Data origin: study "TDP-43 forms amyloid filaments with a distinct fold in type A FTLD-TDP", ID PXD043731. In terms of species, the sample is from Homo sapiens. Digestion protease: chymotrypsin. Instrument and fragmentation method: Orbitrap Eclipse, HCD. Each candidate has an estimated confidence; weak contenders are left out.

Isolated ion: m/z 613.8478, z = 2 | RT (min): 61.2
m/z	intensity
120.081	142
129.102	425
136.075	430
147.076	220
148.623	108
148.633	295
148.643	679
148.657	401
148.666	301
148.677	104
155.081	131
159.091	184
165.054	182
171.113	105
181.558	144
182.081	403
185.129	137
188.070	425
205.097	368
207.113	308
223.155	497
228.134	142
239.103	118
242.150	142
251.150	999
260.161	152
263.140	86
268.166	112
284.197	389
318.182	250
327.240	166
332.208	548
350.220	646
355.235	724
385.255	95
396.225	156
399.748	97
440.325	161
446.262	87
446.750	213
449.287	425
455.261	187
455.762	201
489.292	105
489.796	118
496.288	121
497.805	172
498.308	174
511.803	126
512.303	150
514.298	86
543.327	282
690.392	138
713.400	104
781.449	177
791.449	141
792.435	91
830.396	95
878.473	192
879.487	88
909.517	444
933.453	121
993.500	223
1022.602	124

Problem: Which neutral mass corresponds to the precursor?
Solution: M = (m/z − 1.00728) × 2 = 1225.681 Da.

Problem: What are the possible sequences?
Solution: KAGKEPGLQIW (99%)

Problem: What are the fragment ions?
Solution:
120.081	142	?
129.102	425	?
136.075	430	?
147.076	220	?
148.623	108	?
148.633	295	?
148.643	679	?
148.657	401	?
148.666	301	?
148.677	104	?
155.081	131	?
159.091	184	imm W
165.054	182	?
171.113	105	?
181.558	144	?
182.081	403	?
185.129	137	?
188.070	425	?
205.097	368	y1
207.113	308	?
223.155	497	?
228.134	142	?
239.103	118	?
242.150	142	?
251.150	999	?
260.161	152	?
263.140	86	?
268.166	112	?
284.197	389	?
318.182	250	y2
327.240	166	?
332.208	548	?
350.220	646	?
355.235	724	?
385.255	95	b4
396.225	156	?
399.748	97	?
440.325	161	?
446.262	87	b9-18^2
446.750	213	b9-17^2
449.287	425	?
455.261	187	b9^2
455.762	201	b9^2+i
489.292	105	?
489.796	118	?
496.288	121	b5-18
497.805	172	?
498.308	174	?
511.803	126	b10^2
512.303	150	b10^2+i
514.298	86	b5
543.327	282	?
690.392	138	?
713.400	104	y6
781.449	177	b8
791.449	141	?
792.435	91	?
830.396	95	?
878.473	192	?
879.487	88	?
909.517	444	b9
933.453	121	?
993.500	223	?
1022.602	124	b10